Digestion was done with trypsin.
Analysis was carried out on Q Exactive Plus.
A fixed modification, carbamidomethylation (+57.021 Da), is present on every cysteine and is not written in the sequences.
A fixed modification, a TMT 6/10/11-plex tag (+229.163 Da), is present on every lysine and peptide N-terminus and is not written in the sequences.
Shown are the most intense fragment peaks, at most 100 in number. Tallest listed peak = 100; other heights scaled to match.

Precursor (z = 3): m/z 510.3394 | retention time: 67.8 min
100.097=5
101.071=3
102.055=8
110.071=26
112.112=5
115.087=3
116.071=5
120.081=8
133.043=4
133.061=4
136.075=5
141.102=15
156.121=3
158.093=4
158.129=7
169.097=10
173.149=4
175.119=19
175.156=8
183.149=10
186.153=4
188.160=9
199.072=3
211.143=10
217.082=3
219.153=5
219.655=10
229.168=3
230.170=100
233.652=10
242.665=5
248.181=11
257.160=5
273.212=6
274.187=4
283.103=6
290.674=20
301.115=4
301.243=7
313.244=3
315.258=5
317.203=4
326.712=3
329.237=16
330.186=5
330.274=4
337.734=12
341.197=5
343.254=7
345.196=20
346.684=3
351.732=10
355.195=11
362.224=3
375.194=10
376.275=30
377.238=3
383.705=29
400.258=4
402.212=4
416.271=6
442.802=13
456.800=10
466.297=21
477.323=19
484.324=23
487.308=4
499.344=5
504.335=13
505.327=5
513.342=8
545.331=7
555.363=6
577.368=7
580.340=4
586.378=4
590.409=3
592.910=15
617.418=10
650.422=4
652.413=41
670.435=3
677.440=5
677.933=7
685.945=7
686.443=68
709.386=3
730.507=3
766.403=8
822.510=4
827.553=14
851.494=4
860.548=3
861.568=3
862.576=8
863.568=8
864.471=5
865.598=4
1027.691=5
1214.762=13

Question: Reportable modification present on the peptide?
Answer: None to report.

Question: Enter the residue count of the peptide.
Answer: The peptide has 7 residues.

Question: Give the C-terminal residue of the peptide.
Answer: Lysine, symbol K.

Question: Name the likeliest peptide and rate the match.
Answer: DKPLLQK
Est. probability: 99%

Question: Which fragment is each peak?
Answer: 101.071 = imm(Q), 230.170 = cleaved tag, 317.203 = a1, 345.196 = b1, 351.732 = b2++, 376.275 = y1, 400.258 = b3++, 456.800 = b4++, 487.308 = y2-NH3, 504.335 = y2, 513.342 = b5++, 577.368 = b6++, 592.910 = y6++, 617.418 = y3, 730.507 = y4, 827.553 = y5